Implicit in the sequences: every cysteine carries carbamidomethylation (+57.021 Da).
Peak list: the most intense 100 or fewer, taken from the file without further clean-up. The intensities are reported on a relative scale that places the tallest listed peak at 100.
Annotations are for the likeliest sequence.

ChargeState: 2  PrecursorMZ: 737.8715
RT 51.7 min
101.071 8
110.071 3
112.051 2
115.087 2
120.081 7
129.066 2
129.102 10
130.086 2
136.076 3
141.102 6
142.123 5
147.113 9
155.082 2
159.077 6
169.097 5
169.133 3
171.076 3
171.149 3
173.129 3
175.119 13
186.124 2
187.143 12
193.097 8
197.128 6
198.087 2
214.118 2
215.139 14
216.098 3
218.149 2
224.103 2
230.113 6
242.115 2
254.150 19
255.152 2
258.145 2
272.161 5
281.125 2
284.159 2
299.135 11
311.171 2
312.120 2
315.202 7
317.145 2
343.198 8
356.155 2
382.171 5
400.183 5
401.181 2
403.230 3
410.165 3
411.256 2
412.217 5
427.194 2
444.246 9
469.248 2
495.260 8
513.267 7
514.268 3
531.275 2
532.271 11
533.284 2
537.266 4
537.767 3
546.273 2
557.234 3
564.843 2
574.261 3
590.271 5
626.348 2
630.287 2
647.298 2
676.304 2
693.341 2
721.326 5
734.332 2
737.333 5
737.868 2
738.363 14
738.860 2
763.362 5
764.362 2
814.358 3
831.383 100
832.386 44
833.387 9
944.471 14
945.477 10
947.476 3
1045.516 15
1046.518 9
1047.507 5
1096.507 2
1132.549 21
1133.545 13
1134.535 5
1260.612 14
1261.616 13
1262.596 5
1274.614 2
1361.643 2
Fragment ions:
| m/z | ion |
|---|---|
| 101.071 | internal GA-CO |
| 129.066 | internal GA |
| 159.077 | internal TG |
| 175.119 | y1 |
| 187.143 | a2 |
| 197.128 | b2-H2O |
| 198.087 | internal GAS-H2O |
| 215.139 | b2 |
| 216.098 | internal GAS |
| 230.113 | internal TGA |
| 254.150 | b3-H2O |
| 255.152 | b3-H2O M+1 |
| 272.161 | b3 |
| 315.202 | a4 |
| 317.145 | internal TGAS |
| 343.198 | b4 |
| 403.230 | y3 |
| 412.217 | b5-H2O |
| 513.267 | b6-H2O |
| 514.268 | b6-H2O M+1 |
| 531.275 | b6 |
| 532.271 | y4 |
| 626.348 | b7-H2O |
| 647.298 | y5 |
| 734.332 | y6 |
| 814.358 | y7-NH3 |
| 831.383 | y7 |
| 832.386 | y7 M+1 |
| 833.387 | y7 M+2 |
| 944.471 | y8 |
| 945.477 | y8 M+1 |
| 1045.516 | y9 |
| 1046.518 | y9 M+1 |
| 1132.549 | y10 |
| 1133.545 | y10 M+1 |
| 1260.612 | y12 |
| 1261.616 | y12 M+1 |
| 1361.643 | y13 |
Assignment: ITGASTLPSDEVER (0.99)
Molecular formula: C61H103N17O25; Calculated mass: 1473.7311 Da; Mass error: -1.8 ppm; Bonds covered: 12 of 13; Neutral mass: 1473.728 Da

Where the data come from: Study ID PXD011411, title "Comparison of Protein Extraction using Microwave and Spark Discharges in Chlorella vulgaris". The biological source of the sample is Chlorella vulgaris. The sample: material: whole cells; treatment: spark discharge; extract: pellet; time: directly processed. The digesting enzyme was trypsin. The instrument was Q Exactive, and the fragmentation method was HCD.